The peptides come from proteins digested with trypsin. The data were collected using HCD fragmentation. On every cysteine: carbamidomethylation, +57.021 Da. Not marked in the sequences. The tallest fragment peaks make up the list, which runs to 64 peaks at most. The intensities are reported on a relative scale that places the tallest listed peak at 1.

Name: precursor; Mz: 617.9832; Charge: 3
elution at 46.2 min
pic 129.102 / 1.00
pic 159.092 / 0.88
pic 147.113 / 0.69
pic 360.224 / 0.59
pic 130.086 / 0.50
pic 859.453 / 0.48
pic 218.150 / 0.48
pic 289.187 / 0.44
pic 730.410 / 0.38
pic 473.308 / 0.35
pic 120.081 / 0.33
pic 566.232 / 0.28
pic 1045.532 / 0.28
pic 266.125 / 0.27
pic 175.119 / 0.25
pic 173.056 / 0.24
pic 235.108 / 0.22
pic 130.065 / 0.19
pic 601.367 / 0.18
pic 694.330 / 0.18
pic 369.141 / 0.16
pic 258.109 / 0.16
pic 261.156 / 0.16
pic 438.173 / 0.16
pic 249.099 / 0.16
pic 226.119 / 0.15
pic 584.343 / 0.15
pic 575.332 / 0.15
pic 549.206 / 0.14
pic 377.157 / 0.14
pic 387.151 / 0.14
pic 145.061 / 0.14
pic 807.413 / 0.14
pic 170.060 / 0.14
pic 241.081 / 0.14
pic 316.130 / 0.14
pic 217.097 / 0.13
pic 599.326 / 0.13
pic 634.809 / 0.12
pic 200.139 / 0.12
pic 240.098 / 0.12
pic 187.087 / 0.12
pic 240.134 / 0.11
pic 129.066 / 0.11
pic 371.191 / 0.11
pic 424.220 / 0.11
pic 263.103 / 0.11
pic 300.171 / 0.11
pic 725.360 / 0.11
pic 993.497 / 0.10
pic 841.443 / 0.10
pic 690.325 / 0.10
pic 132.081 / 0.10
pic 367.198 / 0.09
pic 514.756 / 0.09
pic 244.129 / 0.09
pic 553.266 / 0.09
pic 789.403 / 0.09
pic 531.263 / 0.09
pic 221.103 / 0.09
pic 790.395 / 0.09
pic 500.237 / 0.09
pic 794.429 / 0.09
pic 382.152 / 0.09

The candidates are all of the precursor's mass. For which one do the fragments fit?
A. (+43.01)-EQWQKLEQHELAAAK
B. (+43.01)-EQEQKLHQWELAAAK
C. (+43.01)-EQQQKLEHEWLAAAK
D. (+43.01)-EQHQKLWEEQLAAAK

D, (+43.01)-EQHQKLWEEQLAAAK. Count the b and y ions that match: 7 for A, 7 for B, 7 for C and 16 for D.

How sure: 99%
Identified fragments: y1 +K 147.113; y2 +A 218.150; y3 +A 289.187; y4 +A 360.224; y5 +L 473.308; y6 +Q 601.367; y7 +E 730.410; y8 +E 859.453; y9 +W 1045.532; b1 +(+43.01)-E 173.056; b3 +QH 438.173; b4 +Q 566.232; b5 +K 694.330; b6 +L 807.413; b7 +W 993.497; b10(2+) +EEQ 690.325; y1-H2O 129.102; y1-NH3 130.086; y2-H2O 200.139; y6-NH3 584.343; y8-H2O 841.443; y9-NH3(2+) 514.756; b4-NH3 549.206; b6-H2O 789.403; a1 145.061; internal EQ-H2O 240.098; internal EQ 258.109; internal QH 266.125; internal LW 300.171; internal WE 316.130; internal EEQ-H2O 369.141; internal EQL 371.191; internal EEQ 387.151; internal EEQL 500.237; imm(W) 159.092